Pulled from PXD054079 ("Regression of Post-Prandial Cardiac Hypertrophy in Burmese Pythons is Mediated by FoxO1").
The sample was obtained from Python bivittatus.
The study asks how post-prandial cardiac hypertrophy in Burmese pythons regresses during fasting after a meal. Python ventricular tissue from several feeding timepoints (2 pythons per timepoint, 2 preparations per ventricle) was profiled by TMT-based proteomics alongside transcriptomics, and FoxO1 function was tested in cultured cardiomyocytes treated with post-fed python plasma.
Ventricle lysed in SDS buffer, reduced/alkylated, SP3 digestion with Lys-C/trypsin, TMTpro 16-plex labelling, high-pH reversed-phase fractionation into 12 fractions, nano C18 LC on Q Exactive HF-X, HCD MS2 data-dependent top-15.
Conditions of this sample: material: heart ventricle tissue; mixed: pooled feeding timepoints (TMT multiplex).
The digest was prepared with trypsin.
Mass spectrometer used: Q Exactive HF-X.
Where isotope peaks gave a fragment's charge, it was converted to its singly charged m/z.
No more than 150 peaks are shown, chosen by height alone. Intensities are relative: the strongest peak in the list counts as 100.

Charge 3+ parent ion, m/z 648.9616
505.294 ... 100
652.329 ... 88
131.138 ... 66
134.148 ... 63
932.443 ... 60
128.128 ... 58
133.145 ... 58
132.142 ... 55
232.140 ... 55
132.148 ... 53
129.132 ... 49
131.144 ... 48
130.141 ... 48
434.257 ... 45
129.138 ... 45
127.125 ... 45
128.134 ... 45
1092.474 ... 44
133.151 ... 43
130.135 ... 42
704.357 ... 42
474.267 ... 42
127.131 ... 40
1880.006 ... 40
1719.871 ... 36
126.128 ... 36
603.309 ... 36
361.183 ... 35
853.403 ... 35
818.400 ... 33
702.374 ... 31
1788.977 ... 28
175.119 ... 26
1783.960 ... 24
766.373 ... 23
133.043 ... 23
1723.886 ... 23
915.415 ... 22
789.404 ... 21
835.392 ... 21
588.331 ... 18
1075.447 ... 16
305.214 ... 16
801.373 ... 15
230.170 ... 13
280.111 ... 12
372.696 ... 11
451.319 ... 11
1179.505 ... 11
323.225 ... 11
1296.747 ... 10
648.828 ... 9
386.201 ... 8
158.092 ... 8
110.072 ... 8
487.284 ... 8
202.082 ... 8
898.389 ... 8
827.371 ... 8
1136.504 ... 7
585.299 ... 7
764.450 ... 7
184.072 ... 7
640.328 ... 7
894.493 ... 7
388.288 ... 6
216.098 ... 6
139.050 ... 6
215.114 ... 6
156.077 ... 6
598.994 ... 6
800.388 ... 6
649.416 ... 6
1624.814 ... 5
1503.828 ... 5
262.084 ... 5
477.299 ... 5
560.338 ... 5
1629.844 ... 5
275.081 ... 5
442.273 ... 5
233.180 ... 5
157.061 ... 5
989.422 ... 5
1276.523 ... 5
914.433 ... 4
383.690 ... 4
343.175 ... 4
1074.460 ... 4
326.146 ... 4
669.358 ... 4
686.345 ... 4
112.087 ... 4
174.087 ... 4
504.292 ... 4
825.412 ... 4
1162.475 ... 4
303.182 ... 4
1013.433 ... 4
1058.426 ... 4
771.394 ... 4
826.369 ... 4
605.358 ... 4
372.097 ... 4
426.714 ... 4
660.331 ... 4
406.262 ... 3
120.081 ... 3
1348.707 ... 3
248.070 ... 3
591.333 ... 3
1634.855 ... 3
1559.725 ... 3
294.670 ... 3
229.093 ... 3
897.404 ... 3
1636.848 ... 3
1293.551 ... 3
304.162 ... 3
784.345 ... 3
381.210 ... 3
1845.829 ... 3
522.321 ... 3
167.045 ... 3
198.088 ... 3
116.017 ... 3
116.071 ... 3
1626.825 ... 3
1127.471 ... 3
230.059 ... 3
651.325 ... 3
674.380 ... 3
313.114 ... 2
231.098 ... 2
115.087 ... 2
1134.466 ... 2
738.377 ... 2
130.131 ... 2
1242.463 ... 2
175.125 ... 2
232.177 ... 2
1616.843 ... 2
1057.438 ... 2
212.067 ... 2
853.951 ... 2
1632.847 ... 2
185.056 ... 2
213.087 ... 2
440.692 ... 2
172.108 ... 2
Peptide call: (tmtpro)-EAM(ox)NSC(cam)NNTEIEGR
Probability: 0.99
PTMs: a TMTpro tag on the N-terminus, oxidation on M3 and carbamidomethylation on C6 | Molecular formula: C69[13C]7H126N22[15N]2O31S2 | Calculated mass: 1943.8638 Da | Intensity explained: 79% | Cleavages seen: 13 of 13 | Protein's organism: Python bivittatus | Precursor neutral mass: 1943.863 Da | Order taken from the database: none
Explained peaks:
y1	175.119
y2	232.140
y3	361.183
y4	474.267
y5	603.309
y6	704.357
y7	818.400
y8	932.443
y9	1092.474
y10	1179.505
y11	1293.551
b1	434.257
b2	505.294
b3	652.329
b4	766.373
b5	853.403
b6	1013.433
b7	1127.471
y1-NH3	158.092
y2-NH3	215.114
y3-H2O	343.175
y5-H2O	585.299
y6-H2O	686.345
y7-H2O	800.388
y7-NH3	801.373
y8-H2O	914.433
y8-NH3	915.415
y9-H2O	1074.460
y9-NH3	1075.447
y10-NH3	1162.475
y11-NH3	1276.523
b2-H2O	487.284
b3-CH4SO	588.331
b4-CH4SO	702.374
b5-CH4SO	789.404
b5-H2O	835.392
a1	406.262
a2	477.299
a4	738.377
a5	825.412
internal NS-CO	174.087
internal NS-H2O	184.072
internal NT-H2O	198.088
internal NS	202.082
internal TE-H2O	213.087
internal NT	216.098
internal NN	229.093
internal SC(cam)-H2O	230.059
internal TE	231.098
internal SC(cam)	248.070
internal M(ox)N	262.084
internal C(cam)N	275.081
immonium R-NH3	112.087
immonium C(cam)	133.043
cleaved tag	305.214
reporter ion	126.128
reporter ion	127.125
reporter ion	127.131
reporter ion	128.128
reporter ion	128.134
reporter ion	129.132
reporter ion	129.138
reporter ion	130.131
reporter ion	130.135
reporter ion	130.141
reporter ion	131.138
reporter ion	131.144
reporter ion	132.142
reporter ion	132.148
reporter ion	133.145
reporter ion	133.151
reporter ion	134.148